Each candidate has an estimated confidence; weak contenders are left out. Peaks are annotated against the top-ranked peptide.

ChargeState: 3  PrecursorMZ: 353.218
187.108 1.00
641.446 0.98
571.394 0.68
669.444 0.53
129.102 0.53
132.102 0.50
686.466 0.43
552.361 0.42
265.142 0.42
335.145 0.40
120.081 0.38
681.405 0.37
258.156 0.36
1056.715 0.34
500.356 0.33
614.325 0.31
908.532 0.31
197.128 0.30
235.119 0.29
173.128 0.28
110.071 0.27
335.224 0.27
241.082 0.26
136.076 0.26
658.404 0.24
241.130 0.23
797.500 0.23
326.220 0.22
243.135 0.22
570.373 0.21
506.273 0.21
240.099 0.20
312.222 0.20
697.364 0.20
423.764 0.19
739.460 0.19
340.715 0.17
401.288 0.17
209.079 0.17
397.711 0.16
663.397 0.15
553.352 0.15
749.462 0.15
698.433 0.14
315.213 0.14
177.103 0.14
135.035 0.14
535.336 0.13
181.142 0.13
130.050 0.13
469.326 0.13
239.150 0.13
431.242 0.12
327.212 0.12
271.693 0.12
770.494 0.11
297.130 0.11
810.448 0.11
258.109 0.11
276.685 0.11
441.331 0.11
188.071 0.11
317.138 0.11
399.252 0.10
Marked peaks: 132.10 -> y1 +I, 469.33 -> b4, 570.37 -> b5 +T, 669.44 -> b6 +V, 335.22 -> b6²⁺, 797.50 -> b7 +Q, 399.25 -> b7²⁺, 243.14 -> y2-H2O, 552.36 -> b5-H2O, 553.35 -> b5-NH3, 276.69 -> b5-H2O²⁺, 326.22 -> b6-H2O²⁺, 908.53 -> b8-H2O, 441.33 -> a4, 641.45 -> a6
Leading candidate: KRAITVQEI (prob. 0.99)
Monoisotopic mass: 1056.6291 Da
Explained intensity: 27%
Protein match: Pseudouridylate synthase 7 homolog (PUS7, Q96PZ0)
Precursor neutral mass: 1056.632 Da

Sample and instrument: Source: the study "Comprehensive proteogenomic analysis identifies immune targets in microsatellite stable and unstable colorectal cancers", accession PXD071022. The origin of the sample is Homo sapiens. Sample conditions: material: primary tumor tissue (colon); clinical group: colorectal adenocarcinoma; extract: HLA class I peptides (W6/32 immunoprecipitation). Measurement was carried out with no protease digestion. MS used: Orbitrap Ascend.